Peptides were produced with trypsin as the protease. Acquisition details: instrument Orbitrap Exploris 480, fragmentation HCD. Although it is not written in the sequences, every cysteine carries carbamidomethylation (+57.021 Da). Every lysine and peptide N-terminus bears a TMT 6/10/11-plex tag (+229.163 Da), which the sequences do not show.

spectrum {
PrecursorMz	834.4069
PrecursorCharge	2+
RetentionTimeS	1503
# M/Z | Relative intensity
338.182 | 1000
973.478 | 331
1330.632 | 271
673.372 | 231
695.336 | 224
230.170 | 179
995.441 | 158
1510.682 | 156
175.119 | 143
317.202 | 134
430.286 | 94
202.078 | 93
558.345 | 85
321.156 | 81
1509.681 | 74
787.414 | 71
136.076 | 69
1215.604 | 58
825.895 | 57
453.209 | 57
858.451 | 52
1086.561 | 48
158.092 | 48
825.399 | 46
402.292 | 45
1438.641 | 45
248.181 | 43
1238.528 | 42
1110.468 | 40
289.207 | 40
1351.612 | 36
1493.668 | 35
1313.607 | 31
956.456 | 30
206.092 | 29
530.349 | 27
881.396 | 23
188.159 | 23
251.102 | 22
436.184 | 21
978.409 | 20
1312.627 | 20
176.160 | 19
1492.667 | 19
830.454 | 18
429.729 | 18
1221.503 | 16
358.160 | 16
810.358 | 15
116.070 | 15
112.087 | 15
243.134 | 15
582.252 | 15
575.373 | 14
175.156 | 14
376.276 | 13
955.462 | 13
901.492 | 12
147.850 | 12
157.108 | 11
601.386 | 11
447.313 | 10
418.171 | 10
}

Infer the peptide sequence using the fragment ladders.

Neutral mass 1666.799 Da (precursor m/z 834.4069, 2+).

y ions, from the C-terminus, starting at water plus a proton (19.018):
y1 175.119: +156.101 = R
y2 338.182: +163.063 = Y
y3 453.209: +115.027 = D
y4 582.252: +129.043 = E
y5 695.336: +113.084 = L/I
y6 810.358: +115.022 = D
y7 881.396: +71.038 = A
y8 995.441: +114.045 = N
y9 1110.468: +115.027 = D
y10 1238.528: +128.060 = Q
y11 1351.612: +113.084 = L/I
Step from the last y ion to MH+: 316.19 = S with the terminal +229.16

Beginning at a proton (1.007), read the b ions from the N-terminus:
b1 317.202: +316.195 = S with the terminal +229.16
b2 430.286: +113.084 = L/I
b3 558.345: +128.059 = Q
b4 673.372: +115.027 = D
b5 787.414: +114.042 = N
b6 858.451: +71.037 = A
b7 973.478: +115.027 = D
b8 1086.561: +113.083 = L/I
b9 1215.604: +129.043 = E
b10 1330.632: +115.028 = D
The gap from the last b ion to the whole peptide (MH+, less water) is 319.16, which corresponds to perhaps R + Y (order unknown)

The assignment is SLQDNADIEDYR, and calculation gives its mass as 1666.800 Da. Telling L from I takes more than these masses.

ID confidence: 99%
Labelled peaks:
ion	m/z
y2	338.182
b7	973.478
b10	1330.632
b4	673.372
y5	695.336
tag ion	230.170
y8	995.441
y1	175.119
b1	317.202
b2	430.286
b3	558.345
y2-NH3	321.156
b5	787.414
Imm-Y	136.076
b9	1215.604
parent-NH3^2+	825.895
y3	453.209
b6	858.451
b8	1086.561
y1-NH3	158.092
parent-H2O^2+	825.399
a2	402.292
y10	1238.528
y9	1110.468
a1	289.207
y11	1351.612
b10-NH3	1313.607
b7-NH3	956.456
a3	530.349
y7	881.396
y3-NH3	436.184
y8-NH3	978.409
b10-H2O	1312.627
a6	830.454
y10-NH3	1221.503
int. DIE	358.160
y6	810.358
Imm-R-NH3	112.087
int. IE	243.134
y4	582.252
b7-H2O	955.462
y1-H2O	157.108